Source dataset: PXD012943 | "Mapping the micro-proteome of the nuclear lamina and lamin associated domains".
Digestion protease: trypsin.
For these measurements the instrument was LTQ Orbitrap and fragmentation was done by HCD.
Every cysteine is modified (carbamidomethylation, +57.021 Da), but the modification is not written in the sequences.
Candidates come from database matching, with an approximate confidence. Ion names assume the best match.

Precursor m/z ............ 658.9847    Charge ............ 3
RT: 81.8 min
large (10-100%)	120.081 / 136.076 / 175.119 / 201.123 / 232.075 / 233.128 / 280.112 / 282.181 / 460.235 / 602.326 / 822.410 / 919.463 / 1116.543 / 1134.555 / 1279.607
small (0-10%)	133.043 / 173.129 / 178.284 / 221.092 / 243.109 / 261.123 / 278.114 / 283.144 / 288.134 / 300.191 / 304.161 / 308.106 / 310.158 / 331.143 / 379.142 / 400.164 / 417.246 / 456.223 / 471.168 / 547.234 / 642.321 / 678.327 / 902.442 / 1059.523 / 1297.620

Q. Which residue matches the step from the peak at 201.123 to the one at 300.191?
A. The gap is 99.068, which matches valine (V), residue mass 99.068.

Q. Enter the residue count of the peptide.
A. 18 residues.

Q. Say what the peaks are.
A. 175.119 = y1, 304.161 = y2, 417.246 = y3, 602.326 = y5, 822.410 = y7, 919.463 = y8, 460.235 = y8++, 1134.555 = y11, 1297.620 = y12, 201.123 = b2, 300.191 = b3, 678.327 = b6, 642.321 = y6-NH3, 902.442 = y8-NH3, 1059.523 = y10-H2O, 1116.543 = y11-H2O, 1279.607 = y12-H2O, 282.181 = b3-H2O, 173.129 = a2, 221.092 = internal YG, 232.075 = internal AC, 233.128 = internal PY-CO, 243.109 = internal GGQ, 261.123 = internal PY, 278.114 = internal YGG, 280.112 = internal CF-CO, 308.106 = internal CF, 331.143 = internal VAC, 379.142 = internal ACF, 471.168 = internal CFY, 120.081 = imm. F, 133.043 = imm. C(cam), 136.076 = imm. Y

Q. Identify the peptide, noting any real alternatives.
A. LSVACFYGGTPYGGQIER
Estimated confidence: high, 99%

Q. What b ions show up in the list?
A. b2, b3 and b6.

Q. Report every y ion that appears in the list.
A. y1, y2, y3, y5, y7, y8, y11 and y12.